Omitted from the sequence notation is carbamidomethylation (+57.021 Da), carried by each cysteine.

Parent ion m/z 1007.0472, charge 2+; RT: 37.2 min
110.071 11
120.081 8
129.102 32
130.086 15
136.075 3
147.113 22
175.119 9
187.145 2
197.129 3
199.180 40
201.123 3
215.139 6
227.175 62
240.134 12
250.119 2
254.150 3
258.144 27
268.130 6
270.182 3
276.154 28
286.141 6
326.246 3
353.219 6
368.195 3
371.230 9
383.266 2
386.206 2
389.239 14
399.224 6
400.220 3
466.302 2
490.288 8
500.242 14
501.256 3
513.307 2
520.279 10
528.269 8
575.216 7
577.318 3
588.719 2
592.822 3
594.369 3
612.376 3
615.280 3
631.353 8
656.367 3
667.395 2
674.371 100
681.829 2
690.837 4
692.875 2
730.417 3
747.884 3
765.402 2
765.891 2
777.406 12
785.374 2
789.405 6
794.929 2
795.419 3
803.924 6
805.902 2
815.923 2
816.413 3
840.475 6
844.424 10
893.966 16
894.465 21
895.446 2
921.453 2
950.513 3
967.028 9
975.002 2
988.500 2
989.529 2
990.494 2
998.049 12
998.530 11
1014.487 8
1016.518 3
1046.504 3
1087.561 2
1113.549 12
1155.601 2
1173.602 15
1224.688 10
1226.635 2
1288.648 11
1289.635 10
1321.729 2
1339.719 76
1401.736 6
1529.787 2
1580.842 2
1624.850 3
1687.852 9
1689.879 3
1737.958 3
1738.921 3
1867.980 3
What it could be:
  LLVGTQIDLRDDPSTIEK 0.99
Mods: none; Share of listed intensity explained: 74%; Bonds covered: 15 of 17; From protein: Cell division control protein 42 homolog (CDC42, P60953)
Fragment matches: {"y1 +K": 147.11, "y2 +E": 276.15, "y3 +I": 389.24, "y4 +T": 490.29, "y5 +S": 577.32, "y6 +P": 674.37, "y7 +D": 789.41, "y10 +LRD": 1173.60, "y11 +D": 1288.65, "y12 +I": 1401.74, "y13 +Q": 1529.79, "y13 2+": 765.40, "y14 2+ +T": 815.92, "y15 +G": 1687.85, "y15 2+": 844.42, "y16 2+ +V": 893.97, "y17 2+ +L": 950.51, "b2 +LL": 227.18, "b3 +V": 326.25, "b4 +G": 383.27, "b6 +TQ": 612.38, "b8 +ID": 840.48, "b11 +LRD": 1224.69, "b12 +D": 1339.72, "b15 +PST": 1624.85, "b16 +I": 1737.96, "y1-H2O": 129.10, "y1-NH3": 130.09, "y2-H2O": 258.14, "y3-H2O": 371.23, "y6-H2O": 656.37, "y10-H2O": 1155.60, "b5-H2O": 466.30, "b6-H2O": 594.37, "b12-H2O": 1321.73, "b15-H2O 2+": 803.92, "a2": 199.18, "precursor-H2O 2+": 998.05, "precursor-NH3 2+": 998.53, "internal TI-CO": 187.15, "internal TI-H2O": 197.13, "internal TI": 215.14, "internal PST-H2O": 268.13, "internal LVG": 270.18, "internal PST": 286.14, "internal VGTQ": 386.21, "internal PSTI": 399.22, "internal GTQI": 400.22, "internal PSTIE": 528.27, "y16 2+ iso1": 894.47}

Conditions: In terms of species, the sample is from Homo sapiens. Sample details: run type: fraction series; strain: MHCC97H; material: cells; health: hepatocellular carcinoma; method: Q Exactive, data-dependent LC-MS/MS. Frag. method: HCD.